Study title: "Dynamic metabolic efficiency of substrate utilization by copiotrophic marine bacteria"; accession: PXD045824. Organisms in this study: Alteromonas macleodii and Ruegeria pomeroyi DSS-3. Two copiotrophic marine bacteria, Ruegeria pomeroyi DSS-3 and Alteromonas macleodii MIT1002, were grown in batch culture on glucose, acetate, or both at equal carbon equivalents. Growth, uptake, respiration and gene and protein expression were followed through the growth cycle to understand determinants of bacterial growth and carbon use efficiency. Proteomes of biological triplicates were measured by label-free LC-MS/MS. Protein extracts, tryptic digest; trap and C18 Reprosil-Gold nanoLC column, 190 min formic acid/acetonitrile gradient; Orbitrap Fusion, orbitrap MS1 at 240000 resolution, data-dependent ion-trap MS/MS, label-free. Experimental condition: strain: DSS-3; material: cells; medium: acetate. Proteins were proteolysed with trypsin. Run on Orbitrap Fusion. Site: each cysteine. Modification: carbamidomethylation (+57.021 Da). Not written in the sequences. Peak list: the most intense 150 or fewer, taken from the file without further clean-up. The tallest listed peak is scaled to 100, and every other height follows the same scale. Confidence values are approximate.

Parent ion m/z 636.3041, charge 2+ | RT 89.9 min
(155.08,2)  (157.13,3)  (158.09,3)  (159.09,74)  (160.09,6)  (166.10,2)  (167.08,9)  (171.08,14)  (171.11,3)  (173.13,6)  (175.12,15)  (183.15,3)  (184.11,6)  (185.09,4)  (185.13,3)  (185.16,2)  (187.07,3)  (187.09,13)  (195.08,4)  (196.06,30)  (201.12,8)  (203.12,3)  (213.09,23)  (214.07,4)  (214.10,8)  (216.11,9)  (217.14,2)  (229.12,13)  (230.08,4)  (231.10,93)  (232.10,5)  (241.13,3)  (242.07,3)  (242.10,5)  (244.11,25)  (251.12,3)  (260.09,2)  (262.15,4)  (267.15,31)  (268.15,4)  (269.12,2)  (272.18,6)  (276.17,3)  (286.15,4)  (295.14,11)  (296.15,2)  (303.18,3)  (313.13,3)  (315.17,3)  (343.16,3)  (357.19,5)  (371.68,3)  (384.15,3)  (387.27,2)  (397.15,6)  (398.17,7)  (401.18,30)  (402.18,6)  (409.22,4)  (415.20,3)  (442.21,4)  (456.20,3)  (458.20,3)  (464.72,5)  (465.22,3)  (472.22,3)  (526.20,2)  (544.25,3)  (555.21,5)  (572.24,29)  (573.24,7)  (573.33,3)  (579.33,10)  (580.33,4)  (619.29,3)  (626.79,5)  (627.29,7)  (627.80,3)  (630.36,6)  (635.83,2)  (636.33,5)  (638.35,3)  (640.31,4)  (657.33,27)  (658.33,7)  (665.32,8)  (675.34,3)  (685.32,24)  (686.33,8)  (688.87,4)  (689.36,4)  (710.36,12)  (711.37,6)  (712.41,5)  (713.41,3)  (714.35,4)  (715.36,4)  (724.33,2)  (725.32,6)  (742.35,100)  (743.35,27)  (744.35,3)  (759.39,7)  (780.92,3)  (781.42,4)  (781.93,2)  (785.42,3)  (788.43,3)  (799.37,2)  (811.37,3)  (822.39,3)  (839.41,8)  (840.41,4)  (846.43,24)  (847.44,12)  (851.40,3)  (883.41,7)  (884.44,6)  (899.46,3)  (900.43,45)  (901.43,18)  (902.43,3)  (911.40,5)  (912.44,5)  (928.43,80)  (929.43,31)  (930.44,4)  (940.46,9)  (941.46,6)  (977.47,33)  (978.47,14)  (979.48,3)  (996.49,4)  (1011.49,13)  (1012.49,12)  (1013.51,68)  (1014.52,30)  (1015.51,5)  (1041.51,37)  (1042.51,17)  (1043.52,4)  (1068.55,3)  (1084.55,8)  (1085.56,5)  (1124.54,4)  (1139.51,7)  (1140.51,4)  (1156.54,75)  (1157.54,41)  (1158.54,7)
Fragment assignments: 159.09 = W immonium, 160.09 = W immonium M+1, 171.11 = int IG, 201.12 = int ID-CO, 213.09 = y2-H2O, 216.11 = int GW-CO, 229.12 = int ID, 231.10 = y2, 232.10 = y2 M+1, 244.11 = int GW, 269.12 = b2-NH3, 286.15 = b2, 343.16 = b6++, 357.19 = int IGW, 371.68 = b7++, 384.15 = b3-NH3, 401.18 = b3, 402.18 = b3 M+1, 415.20 = int WID, 456.20 = b8-NH3++, 458.20 = b4, 464.72 = b8++, 465.22 = b8++ M+1, 472.22 = int GWID, 544.25 = a5, 555.21 = b5-NH3, 572.24 = b5, 573.24 = b5 M+1, 627.29 = precursor-H2O++, 627.80 = precursor-H2O++ M+1, 657.33 = a6, 658.33 = a6 M+1, 685.32 = b6, 686.33 = b6 M+1, 714.35 = a7, 725.32 = b7-NH3, 742.35 = b7, 743.35 = b7 M+1, 744.35 = b7 M+2, 900.43 = a8, 901.43 = a8 M+1, 902.43 = a8 M+2, 911.40 = b8-NH3, 928.43 = b8, 929.43 = b8 M+1, 930.44 = b8 M+2, 1013.51 = a9, 1014.52 = a9 M+1, 1015.51 = a9 M+2, 1041.51 = b9, 1042.51 = b9 M+1, 1043.52 = b9 M+2, 1139.51 = b10-NH3, 1140.51 = b10-NH3 M+1, 1156.54 = b10, 1157.54 = b10 M+1, 1158.54 = b10 M+2
Best match: REDGNIGWIDP (99%)
Mods: none; Calculated mass: 1270.5942 Da; Share of listed intensity explained: 65%; Backbone bonds with an ion: 9 of 10; Neutral mass: 1270.594 Da; Stretches of unproven order: R1-E2